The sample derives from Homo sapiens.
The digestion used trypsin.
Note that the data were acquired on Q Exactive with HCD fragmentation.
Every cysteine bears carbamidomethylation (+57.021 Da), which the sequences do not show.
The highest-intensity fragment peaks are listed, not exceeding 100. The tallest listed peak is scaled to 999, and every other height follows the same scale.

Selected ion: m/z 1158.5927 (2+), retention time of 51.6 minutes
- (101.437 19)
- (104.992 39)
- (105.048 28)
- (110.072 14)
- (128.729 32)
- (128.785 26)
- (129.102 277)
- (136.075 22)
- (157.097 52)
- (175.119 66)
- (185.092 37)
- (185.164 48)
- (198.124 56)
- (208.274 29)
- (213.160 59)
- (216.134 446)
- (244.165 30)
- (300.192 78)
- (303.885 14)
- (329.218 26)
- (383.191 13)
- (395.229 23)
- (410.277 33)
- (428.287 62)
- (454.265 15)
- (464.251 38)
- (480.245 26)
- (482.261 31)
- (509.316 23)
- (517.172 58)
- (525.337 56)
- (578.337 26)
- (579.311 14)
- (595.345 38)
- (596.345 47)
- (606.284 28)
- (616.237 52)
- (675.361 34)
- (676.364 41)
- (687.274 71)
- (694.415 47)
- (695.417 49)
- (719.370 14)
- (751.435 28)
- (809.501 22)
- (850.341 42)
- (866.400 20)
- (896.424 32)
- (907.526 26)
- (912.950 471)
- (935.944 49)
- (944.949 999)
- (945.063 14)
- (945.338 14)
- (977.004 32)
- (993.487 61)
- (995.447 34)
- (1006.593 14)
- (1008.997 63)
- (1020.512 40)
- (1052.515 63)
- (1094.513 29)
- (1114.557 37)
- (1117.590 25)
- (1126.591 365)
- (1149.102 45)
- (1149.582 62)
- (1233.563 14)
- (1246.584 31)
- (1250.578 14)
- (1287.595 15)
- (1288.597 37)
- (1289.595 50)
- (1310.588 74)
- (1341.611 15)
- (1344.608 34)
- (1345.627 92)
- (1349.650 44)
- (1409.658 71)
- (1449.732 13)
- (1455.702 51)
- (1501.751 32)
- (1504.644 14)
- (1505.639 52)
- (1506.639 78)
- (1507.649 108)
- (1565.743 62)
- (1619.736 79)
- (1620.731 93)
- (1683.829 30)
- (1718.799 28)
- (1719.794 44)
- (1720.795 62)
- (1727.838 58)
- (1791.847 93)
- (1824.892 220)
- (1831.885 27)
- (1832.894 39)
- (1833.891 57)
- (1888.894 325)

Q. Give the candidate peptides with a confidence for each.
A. VLSKPPEGVVSEVEM[+15.9949]LSSQER
Posterior probability: 99%

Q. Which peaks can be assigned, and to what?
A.
m/z 175.12: y1
m/z 185.16: a2
m/z 213.16: b2
m/z 300.19: b3
m/z 329.22: int. LSK
m/z 383.19: int. PEGV
m/z 410.28: b4-H2O
m/z 428.29: b4
m/z 480.25: int. PPEGV
m/z 482.26: int. PEGVV
m/z 525.34: b5
m/z 579.31: int. PPEGVV
m/z 606.28: y5
m/z 719.37: y6
m/z 751.44: b7
m/z 866.40: y7
m/z 896.42: y16++
m/z 907.53: b9
m/z 912.95: y17-CH4SO++
m/z 935.94: y17-H2O++
m/z 944.95: y17++
m/z 977.00: y18-CH4SO++
m/z 995.45: y8
m/z 1006.59: b10
m/z 1009.00: y18++
m/z 1020.51: y19-CH4SO++
m/z 1052.52: y19++
m/z 1094.51: y9
m/z 1126.59: prec-CH4SO++
m/z 1149.58: prec-H2O++
m/z 1246.58: y11-CH4SO
m/z 1310.59: y11
m/z 1409.66: y12
m/z 1501.75: y14-CH4SO
m/z 1565.74: y14
m/z 1727.84: y16-CH4SO
m/z 1791.85: y16
m/z 1824.89: y17-CH4SO
m/z 1888.89: y17